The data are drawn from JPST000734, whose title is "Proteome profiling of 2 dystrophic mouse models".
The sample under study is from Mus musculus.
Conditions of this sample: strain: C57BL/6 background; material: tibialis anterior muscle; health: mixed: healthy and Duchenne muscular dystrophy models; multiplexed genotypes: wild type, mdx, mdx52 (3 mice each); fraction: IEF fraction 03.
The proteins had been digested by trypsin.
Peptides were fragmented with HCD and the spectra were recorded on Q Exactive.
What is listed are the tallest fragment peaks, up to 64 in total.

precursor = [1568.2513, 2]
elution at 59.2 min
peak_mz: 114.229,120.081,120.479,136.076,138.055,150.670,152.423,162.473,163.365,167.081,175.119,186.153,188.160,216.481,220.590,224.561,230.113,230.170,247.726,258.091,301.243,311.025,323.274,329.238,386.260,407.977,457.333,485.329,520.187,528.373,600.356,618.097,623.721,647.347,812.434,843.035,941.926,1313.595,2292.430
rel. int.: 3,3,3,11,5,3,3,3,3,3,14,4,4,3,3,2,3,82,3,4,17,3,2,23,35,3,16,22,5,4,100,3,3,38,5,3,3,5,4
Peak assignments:
y1 175.119
y6 647.347
y11 1313.595
b1 329.238
b2 386.260
b3 485.329
b4 600.356
b6 812.434
a1 301.243
a3 457.333
int. PC[+57.0215] 258.091
int. PC[+57.0215]FD 520.187
imm(F) 120.081
imm(Y) 136.076
cleaved tag 230.170
Best candidate: [+229.1629]-VGVDPDQETYINYVFPC[+57.0215]FDSAQSVR (probable, 90%)
Theoretical neutral mass: 3134.4858 Da
Share of listed intensity explained: 84%
Bonds covered: 8 of 24
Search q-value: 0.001
Protein match: Leucine-rich PPR motif-containing protein, mitochondrial (Lrpprc, Q6PB66)
Protein positions: 467-491
Neutral mass: 3134.488 Da
Residues whose order the peaks leave open: P5-D6, Q7-V14, F15-D19, S20-V24